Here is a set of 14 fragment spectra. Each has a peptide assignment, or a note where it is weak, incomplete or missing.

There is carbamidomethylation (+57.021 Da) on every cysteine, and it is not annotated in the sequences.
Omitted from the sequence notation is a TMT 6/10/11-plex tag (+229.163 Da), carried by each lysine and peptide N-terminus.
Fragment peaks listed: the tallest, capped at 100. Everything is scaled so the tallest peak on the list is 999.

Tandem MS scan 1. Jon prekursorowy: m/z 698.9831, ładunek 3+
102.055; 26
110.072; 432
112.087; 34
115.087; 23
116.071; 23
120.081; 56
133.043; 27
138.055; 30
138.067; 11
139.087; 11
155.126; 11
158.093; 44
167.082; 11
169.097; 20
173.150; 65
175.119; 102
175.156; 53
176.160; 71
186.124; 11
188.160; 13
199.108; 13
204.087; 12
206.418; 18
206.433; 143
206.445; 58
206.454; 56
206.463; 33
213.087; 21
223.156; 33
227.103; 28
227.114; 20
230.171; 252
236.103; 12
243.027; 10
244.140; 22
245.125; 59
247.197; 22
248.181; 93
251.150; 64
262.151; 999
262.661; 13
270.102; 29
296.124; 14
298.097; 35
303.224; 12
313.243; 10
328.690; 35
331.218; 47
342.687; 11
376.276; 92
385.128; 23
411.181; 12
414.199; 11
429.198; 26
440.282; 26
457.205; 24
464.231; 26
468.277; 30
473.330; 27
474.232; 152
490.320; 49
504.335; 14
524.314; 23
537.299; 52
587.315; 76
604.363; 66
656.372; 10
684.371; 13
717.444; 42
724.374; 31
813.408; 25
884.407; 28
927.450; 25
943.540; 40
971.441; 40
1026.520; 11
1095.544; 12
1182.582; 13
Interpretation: THS(ph)FENVSCHLPDSR - 98%
Modified residues: phosphorylation on S3
Precursor error: +3.9 ppm
Matched intensity: 68%
Order not shown by the fragments: S3-V7, P12-D13
Ions assigned: Imm-E at 102.055; Imm-H at 110.072; Imm-R-NH3 at 112.087; Imm-F at 120.081; Imm-C(cam) at 133.043; y1-NH3 at 158.093; y1 at 175.119; int(PD) at 213.087; int(HL-CO) at 223.156; tag ion at 230.171; y2-H2O at 244.140; y2-NH3 at 245.125; int(HL) at 251.150; y2 at 262.151; int(CH-CO) at 270.102; int(CH) at 298.097; a1 at 303.224; b1 at 331.218; b4-H3PO4++ at 342.687; int(SCH) at 385.128; int(CHL) at 411.181; a2 at 440.282; y4-NH3 at 457.205; b6-H3PO4++ at 464.231; b2 at 468.277; y4 at 474.232; b3-H3PO4 at 537.299; y5 at 587.315; b4-H3PO4 at 684.371; y6 at 724.374; b5-H3PO4 at 813.408; y7 at 884.407; b6-H3PO4 at 927.450; y8 at 971.441; b7-H3PO4 at 1026.520

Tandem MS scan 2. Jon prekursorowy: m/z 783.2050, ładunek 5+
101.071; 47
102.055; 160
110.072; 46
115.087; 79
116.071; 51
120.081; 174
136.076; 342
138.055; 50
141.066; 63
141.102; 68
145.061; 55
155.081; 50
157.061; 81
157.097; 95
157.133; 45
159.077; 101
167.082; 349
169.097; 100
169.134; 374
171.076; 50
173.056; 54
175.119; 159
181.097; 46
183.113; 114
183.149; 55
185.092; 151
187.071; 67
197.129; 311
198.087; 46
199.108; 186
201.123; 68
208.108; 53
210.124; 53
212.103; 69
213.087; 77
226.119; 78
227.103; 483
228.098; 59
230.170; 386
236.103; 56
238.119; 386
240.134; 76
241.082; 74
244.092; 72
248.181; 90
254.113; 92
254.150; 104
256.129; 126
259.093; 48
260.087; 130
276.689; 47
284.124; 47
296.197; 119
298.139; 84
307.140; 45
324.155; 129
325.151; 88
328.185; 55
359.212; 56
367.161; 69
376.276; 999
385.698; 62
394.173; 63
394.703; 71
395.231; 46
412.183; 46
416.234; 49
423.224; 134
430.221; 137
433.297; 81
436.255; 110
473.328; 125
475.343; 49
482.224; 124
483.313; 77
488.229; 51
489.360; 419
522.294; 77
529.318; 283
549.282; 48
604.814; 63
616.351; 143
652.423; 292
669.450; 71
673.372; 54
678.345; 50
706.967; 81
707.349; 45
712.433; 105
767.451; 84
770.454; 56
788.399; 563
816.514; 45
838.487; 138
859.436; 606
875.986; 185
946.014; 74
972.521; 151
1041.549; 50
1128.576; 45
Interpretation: no confident match

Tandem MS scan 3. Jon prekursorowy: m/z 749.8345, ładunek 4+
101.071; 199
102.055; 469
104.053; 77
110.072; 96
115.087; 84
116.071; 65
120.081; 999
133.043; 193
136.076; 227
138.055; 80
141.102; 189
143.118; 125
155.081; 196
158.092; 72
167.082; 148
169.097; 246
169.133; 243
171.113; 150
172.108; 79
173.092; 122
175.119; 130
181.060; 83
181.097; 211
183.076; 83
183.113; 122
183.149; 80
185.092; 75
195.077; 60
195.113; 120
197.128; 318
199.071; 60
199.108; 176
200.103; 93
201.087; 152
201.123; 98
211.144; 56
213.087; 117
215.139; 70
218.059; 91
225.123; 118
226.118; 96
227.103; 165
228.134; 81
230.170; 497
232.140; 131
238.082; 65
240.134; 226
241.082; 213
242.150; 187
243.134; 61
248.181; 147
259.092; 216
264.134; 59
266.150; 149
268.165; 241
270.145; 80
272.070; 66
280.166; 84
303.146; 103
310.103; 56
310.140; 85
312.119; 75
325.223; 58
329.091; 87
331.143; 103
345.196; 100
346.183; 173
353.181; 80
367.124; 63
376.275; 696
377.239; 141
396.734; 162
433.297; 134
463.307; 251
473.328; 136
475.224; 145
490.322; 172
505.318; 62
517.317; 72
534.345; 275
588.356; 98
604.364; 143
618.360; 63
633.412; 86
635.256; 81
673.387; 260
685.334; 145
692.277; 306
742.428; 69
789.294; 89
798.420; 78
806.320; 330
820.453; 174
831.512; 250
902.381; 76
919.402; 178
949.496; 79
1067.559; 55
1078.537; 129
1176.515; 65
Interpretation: FLNS(ph)FEELQAEECGILNGCENGR selected as M+1 - 99%
Modified residues: phosphorylation on S4
Matched intensity: 35%
Order not shown by the fragments: S4-E7, L8-I15
Ions assigned: Imm-Q at 101.071; Imm-E at 102.055; Imm-F at 120.081; Imm-C(cam) at 133.043; y1-NH3 at 158.092; y1 at 175.119; tag ion at 230.170; y2 at 232.140; int(CGI) at 331.143; y3 at 346.183; b1 at 377.239; y4 at 475.224; b2 at 490.322; b3 at 604.364; y5 at 635.256; b4-H3PO4 at 673.387; y6 at 692.277; y7-NH3 at 789.294; y7 at 806.320; b5-H3PO4 at 820.453; y8-NH3 at 902.381; y8 at 919.402; b6-H3PO4 at 949.496; b7-H3PO4 at 1078.537; b7 at 1176.515

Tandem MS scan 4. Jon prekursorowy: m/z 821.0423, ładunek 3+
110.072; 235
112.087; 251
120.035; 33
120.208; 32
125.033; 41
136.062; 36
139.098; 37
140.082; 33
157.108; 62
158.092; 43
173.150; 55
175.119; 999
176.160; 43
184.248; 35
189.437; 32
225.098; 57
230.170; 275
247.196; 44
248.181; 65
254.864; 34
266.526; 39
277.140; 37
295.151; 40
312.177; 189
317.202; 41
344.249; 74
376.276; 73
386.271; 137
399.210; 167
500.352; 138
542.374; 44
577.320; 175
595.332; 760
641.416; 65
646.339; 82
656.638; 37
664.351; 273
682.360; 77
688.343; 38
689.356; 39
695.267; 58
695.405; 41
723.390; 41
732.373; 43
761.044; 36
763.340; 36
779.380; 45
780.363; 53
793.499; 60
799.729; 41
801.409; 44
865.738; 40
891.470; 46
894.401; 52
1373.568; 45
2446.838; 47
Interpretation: RRS(ph)LS(ph)PLGGRDDS(ph)PVSHR - 98%
Modified residues: phosphorylation on S3, phosphorylation on S5 and phosphorylation on S13
Precursor error: +0.9 ppm
Matched intensity: 68%
Order not shown by the fragments: S3-S13, P14-V15
Ions assigned: Imm-H at 110.072; Imm-R-NH3 at 112.087; y1-H2O at 157.108; y1-NH3 at 158.092; y1 at 175.119; int(SH) at 225.098; tag ion at 230.170; y2-NH3 at 295.151; y2 at 312.177; b1 at 386.271; y3 at 399.210; b2 at 542.374; y5-H2O at 577.320; y5 at 595.332; y6-H3PO4 at 664.351; y7-H3PO4 at 779.380; b12-H3PO4++ at 801.409; b5-H3PO4 at 891.470; y8-H3PO4 at 894.401

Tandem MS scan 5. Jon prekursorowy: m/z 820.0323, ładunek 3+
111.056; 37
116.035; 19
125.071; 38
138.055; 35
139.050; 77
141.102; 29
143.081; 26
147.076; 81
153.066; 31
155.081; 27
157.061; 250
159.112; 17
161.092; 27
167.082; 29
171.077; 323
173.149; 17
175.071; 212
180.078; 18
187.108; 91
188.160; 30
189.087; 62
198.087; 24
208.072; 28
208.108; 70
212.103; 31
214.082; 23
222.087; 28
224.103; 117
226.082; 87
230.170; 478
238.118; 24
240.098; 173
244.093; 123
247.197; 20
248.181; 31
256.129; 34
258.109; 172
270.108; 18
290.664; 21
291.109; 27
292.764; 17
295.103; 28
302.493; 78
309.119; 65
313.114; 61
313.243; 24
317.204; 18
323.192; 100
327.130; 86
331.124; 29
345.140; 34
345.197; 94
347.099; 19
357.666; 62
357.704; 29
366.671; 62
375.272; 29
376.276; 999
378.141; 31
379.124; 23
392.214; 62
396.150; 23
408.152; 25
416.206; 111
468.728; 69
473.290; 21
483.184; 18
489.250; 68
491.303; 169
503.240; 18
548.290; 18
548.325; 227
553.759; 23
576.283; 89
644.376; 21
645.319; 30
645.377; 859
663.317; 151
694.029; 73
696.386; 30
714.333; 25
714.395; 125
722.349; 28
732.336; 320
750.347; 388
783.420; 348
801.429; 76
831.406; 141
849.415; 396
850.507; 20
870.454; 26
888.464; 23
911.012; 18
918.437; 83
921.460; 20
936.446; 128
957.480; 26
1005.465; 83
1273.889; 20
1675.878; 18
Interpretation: DSGSSSVSSTSSSSSSS(ph)PGDK - 95%
Modified residues: phosphorylation on S17
Precursor error: -1.9 ppm
Matched intensity: 67%
Order not shown by the fragments: S2-G3, S9-S17
Ions assigned: int(SS-CO) at 147.076; int(PG) at 155.081; int(SS-H2O) at 157.061; int(SV-CO) at 159.112; int(ST-CO) at 161.092; int(ST-H2O) at 171.077; int(SS) at 175.071; int(SV) at 187.108; int(ST) at 189.087; tag ion at 230.170; int(PGD) at 270.108; a1 at 317.204; y4++ at 323.192; b1 at 345.197; y5-H3PO4++ at 357.704; y1 at 376.276; y2-H2O at 473.290; b3 at 489.250; y2 at 491.303; a4 at 548.290; y3 at 548.325; b4 at 576.283; y4 at 645.377; b5 at 663.317; y5-H3PO4 at 714.395; a6 at 722.349; b6-H2O at 732.336; b6 at 750.347; y6-H3PO4 at 801.429; b7-H2O at 831.406; b7 at 849.415; y7-H3PO4 at 888.464; b8-H2O at 918.437; b8 at 936.446; b9-H2O at 1005.465

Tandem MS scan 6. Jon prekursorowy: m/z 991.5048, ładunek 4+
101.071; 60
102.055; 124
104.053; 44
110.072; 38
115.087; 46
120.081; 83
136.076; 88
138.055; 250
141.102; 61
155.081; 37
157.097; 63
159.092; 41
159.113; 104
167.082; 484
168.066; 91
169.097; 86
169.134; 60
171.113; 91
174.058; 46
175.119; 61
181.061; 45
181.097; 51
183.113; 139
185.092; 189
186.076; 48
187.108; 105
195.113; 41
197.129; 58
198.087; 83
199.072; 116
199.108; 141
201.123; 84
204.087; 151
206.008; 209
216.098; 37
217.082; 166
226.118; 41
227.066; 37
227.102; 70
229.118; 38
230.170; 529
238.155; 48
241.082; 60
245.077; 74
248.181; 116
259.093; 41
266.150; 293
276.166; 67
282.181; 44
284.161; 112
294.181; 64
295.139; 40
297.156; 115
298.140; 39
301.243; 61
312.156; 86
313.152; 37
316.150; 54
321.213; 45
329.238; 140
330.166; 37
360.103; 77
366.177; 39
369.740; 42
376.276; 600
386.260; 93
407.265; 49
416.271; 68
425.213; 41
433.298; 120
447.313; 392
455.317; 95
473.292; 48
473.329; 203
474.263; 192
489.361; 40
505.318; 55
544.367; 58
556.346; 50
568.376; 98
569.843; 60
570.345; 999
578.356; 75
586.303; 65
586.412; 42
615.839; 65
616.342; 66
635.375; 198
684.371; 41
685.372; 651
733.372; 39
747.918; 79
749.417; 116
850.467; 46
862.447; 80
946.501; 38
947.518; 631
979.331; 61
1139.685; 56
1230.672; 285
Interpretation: none found

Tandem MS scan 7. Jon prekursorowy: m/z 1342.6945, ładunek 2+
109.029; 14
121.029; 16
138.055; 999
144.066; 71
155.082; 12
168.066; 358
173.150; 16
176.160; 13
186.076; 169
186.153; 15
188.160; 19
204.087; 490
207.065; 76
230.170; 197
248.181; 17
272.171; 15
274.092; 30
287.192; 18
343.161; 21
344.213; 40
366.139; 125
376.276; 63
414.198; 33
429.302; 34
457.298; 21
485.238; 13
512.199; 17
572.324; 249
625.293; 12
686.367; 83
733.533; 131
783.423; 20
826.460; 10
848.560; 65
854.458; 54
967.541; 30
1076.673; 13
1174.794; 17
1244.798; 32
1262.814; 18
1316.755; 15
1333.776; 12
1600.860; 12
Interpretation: no confident match

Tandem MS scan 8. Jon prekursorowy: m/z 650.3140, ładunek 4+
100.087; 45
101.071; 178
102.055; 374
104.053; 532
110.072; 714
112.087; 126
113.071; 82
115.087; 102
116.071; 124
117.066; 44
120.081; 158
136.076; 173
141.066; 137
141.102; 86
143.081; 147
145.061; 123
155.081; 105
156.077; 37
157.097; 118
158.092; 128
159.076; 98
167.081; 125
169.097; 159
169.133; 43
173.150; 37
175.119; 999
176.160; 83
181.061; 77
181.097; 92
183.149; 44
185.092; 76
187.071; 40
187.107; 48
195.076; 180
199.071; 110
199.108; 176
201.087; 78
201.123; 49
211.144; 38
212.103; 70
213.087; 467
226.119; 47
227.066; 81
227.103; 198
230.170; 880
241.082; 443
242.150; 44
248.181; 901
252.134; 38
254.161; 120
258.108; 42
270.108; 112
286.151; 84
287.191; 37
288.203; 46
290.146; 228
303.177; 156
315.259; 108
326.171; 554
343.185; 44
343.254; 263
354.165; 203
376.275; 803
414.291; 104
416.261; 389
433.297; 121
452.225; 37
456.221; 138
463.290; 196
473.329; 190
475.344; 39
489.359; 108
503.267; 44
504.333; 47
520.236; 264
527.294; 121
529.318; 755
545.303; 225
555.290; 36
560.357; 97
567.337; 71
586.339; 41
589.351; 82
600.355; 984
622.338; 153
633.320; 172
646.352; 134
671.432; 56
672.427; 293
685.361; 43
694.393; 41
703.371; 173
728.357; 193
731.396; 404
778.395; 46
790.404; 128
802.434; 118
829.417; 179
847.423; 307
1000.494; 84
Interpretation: LADAMAES(ph)PSRDVVGSGTELQR - 90%; or LADAMAESPS(ph)RDVVGSGTELQR - 10%
These differ only in where the modification sits.
Modified residues: phosphorylation on S8
Precursor error: -3.5 ppm
Matched intensity: 45%
Order not shown by the fragments: E7-V14
Ions assigned for the leading candidate: Imm-Q at 101.071; Imm-E at 102.055; Imm-M at 104.053; Imm-R-NH3 at 112.087; y1-NH3 at 158.092; y1 at 175.119; tag ion at 230.170; int(ADA) at 258.108; y2-NH3 at 286.151; y2 at 303.177; a1 at 315.259; y6-H2O++ at 343.185; b1 at 343.254; b2 at 414.291; y3 at 416.261; int(PSRD) at 456.221; y4-H2O at 527.294; b3 at 529.318; y4 at 545.303; int(PSRDV) at 555.290; b4 at 600.355; y5 at 646.352; y6-H2O at 685.361; y6 at 703.371; b12-H3PO4++ at 728.357; b5 at 731.396; y7 at 790.404; b6 at 802.434; y8-H2O at 829.417; y8 at 847.423; b8-H3PO4 at 1000.494

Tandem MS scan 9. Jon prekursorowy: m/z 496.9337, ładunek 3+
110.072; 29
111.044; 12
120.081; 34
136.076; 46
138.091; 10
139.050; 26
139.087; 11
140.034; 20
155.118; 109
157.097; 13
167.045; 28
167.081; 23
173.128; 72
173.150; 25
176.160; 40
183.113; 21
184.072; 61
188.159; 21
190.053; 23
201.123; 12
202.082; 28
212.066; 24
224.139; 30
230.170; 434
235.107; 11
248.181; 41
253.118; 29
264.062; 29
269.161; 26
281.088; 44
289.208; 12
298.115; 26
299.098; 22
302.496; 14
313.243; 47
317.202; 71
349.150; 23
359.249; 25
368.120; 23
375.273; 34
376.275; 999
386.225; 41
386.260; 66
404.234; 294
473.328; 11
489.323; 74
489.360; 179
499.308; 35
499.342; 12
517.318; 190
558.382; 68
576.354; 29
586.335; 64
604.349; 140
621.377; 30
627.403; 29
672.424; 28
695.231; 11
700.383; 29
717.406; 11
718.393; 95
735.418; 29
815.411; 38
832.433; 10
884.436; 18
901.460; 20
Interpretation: SSLSNNS(ph)LK selected as M+1 - 99%
Modified residues: phosphorylation on S7
Matched intensity: 75%
Order not shown by the fragments: none
Ions assigned: int(SL-CO) at 173.128; int(SL-H2O) at 183.113; int(SN-H2O) at 184.072; int(SL) at 201.123; int(SN) at 202.082; tag ion at 230.170; int(S(ph)L) at 281.088; a1 at 289.208; b1 at 317.202; y1-NH3 at 359.249; y1 at 376.275; b2-H2O at 386.225; b2 at 404.234; a3 at 489.323; y2 at 489.360; b3-H2O at 499.308; b3 at 517.318; y3-H3PO4 at 558.382; a4 at 576.354; b4-H2O at 586.335; b4 at 604.349; y4-H3PO4 at 672.424; b5-H2O at 700.383; b5 at 718.393; b6-NH3 at 815.411; b6 at 832.433; y5 at 884.436; b7-H3PO4 at 901.460

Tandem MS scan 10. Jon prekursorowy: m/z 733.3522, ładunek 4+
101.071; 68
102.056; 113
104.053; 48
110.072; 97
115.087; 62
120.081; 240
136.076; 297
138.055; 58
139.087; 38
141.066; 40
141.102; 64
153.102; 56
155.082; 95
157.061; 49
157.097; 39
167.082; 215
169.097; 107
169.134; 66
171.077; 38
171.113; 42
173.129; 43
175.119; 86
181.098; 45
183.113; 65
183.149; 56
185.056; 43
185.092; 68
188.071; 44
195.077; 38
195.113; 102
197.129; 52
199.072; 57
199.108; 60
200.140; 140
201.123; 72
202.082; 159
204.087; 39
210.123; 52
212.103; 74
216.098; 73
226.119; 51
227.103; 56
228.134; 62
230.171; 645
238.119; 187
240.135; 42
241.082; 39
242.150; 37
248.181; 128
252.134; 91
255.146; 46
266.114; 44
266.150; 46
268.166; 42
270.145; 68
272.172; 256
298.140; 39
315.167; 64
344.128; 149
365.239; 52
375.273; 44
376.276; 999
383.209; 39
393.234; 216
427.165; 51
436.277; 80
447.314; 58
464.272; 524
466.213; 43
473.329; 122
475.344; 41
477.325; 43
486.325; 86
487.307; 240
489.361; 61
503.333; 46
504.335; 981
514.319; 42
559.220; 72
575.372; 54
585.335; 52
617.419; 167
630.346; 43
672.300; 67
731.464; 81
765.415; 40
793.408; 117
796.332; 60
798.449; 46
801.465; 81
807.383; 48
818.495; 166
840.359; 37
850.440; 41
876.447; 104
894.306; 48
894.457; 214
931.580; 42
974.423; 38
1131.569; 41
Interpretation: no peptide assigned

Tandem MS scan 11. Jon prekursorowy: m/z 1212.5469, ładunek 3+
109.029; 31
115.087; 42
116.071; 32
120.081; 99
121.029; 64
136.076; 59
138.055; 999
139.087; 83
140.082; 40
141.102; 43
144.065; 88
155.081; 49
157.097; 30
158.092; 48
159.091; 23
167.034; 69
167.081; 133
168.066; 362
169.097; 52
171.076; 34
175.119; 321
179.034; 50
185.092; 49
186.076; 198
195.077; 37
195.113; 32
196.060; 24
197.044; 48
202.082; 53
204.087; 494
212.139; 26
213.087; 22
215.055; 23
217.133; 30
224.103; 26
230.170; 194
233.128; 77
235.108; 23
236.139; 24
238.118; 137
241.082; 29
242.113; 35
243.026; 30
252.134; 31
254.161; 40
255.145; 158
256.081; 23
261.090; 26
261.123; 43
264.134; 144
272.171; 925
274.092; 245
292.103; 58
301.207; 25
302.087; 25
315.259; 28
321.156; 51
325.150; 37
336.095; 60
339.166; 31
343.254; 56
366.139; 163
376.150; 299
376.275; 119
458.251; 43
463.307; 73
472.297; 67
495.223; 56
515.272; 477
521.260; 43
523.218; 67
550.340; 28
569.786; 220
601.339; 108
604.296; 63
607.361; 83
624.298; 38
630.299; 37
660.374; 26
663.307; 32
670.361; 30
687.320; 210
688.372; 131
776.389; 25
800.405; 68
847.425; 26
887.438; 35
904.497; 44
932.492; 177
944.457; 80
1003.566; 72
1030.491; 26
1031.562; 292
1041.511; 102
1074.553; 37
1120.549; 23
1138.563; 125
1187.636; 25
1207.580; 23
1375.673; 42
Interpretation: no peptide assigned

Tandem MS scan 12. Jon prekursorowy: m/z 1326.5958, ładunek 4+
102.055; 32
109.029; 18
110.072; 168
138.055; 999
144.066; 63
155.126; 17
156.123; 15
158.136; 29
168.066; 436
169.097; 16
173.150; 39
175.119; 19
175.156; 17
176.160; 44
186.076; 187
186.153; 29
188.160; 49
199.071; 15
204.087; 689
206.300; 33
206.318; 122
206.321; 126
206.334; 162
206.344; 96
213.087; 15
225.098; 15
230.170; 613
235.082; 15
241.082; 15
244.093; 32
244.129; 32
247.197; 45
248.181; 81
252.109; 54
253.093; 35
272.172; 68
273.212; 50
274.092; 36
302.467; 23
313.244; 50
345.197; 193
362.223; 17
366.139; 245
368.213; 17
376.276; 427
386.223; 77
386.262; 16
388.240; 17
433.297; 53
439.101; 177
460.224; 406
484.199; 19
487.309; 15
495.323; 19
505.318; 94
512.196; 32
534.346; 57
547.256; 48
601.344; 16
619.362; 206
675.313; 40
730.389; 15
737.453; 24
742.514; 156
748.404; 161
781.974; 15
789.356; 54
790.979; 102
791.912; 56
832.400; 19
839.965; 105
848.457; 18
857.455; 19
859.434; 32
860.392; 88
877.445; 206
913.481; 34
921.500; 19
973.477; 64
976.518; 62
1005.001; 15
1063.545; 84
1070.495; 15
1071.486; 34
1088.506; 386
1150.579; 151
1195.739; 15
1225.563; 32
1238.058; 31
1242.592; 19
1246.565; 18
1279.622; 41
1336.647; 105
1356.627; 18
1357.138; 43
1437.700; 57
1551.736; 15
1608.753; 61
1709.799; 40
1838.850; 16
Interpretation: unidentified

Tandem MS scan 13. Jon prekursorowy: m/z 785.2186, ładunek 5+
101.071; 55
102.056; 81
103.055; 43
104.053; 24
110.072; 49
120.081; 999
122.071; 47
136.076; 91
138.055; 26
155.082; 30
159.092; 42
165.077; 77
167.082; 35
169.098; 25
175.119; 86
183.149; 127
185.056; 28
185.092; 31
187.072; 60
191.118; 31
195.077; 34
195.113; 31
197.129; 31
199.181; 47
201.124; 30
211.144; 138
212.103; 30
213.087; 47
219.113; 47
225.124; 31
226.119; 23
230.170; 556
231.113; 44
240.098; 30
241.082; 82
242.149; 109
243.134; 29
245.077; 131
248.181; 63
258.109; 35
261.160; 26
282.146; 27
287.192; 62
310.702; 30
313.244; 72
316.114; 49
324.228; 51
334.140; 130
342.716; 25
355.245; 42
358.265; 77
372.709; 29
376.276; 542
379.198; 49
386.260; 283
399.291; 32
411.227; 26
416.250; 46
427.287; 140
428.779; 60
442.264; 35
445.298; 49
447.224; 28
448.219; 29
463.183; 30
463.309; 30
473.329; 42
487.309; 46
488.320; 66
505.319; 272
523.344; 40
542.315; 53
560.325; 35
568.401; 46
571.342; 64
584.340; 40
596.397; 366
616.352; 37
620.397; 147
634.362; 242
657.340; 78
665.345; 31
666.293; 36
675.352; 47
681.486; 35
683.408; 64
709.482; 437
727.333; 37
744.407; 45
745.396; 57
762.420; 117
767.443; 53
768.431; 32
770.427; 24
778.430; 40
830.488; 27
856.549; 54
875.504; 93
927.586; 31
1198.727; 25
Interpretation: none found

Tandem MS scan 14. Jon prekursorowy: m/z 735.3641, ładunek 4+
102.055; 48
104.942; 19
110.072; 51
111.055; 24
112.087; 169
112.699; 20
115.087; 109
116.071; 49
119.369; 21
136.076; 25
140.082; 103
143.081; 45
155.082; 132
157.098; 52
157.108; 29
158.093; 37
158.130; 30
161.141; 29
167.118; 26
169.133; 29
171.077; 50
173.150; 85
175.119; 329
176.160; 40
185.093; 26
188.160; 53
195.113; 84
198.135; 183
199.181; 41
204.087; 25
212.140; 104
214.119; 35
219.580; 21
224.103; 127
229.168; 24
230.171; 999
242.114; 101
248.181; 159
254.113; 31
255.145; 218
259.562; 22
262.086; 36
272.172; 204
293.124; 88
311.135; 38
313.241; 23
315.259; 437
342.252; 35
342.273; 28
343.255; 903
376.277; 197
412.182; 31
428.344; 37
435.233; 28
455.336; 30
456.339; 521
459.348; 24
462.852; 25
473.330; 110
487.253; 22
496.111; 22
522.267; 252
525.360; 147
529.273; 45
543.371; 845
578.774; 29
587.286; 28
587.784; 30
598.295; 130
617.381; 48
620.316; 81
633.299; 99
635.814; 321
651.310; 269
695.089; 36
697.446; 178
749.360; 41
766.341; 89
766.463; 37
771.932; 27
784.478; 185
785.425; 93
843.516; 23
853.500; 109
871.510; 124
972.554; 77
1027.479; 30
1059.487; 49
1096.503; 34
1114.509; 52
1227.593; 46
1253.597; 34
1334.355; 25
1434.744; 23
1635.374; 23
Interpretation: unknown

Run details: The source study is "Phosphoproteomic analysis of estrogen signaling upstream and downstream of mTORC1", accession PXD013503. Organism(s): Homo sapiens. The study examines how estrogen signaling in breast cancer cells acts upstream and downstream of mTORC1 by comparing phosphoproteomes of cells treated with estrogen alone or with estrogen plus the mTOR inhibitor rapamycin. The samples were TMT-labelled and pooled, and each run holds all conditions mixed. Measured on Q Exactive.